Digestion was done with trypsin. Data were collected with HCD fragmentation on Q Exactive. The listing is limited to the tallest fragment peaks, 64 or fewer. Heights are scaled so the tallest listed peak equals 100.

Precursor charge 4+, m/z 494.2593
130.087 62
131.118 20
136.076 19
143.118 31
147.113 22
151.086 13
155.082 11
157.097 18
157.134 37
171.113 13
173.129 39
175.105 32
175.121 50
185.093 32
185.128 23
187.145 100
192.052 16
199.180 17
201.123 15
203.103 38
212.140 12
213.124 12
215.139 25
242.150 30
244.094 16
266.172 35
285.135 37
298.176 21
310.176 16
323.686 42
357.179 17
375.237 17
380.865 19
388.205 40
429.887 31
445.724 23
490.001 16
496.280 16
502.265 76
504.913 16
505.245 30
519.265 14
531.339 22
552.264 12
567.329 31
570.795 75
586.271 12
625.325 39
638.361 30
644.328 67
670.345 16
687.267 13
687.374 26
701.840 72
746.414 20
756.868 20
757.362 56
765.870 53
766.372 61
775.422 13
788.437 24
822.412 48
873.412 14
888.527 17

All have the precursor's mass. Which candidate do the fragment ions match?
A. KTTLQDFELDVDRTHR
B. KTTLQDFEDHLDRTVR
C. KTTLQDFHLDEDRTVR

C - KTTLQDFHLDEDRTVR. Matched b and y ions per candidate: 9 for A, 13 for B and 16 for C.

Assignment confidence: 99%
Explained peaks: 187.145 (int(TL-CO)) | 502.265 (y8++) | 570.795 (y9++) | 701.840 (y11++) | 644.328 (y10++) | 766.372 (y12++ M+1) | 757.362 (y12-NH3++) | 765.870 (y12++) | 175.121 (y1) | 822.412 (y13++) | 323.686 (y5++) | 388.205 (y6++) | 173.129 (int(TV-CO)) | 203.103 (int(TT)) | 285.135 (int(FH)) | 266.172 (y4++) | 185.093 (int(TT-H2O)) | 429.887 (y10+++) | 242.150 (int(LQ)) | 687.374 (b6) | 215.139 (int(TL)) | 445.724 (y7++) | 531.339 (y4) | 756.868 (y12-H2O++) | 380.865 (y9+++) | 157.097 (b3-H2O++) | 357.179 (int(LQD)) | 375.237 (y3) | 244.094 (int(QD)) | 490.001 (p-NH3++++) | 670.345 (b6-NH3) | 201.123 (int(TV)) | 873.412 (y7-NH3) | 212.140 (b2-H2O) | 213.124 (b2-NH3)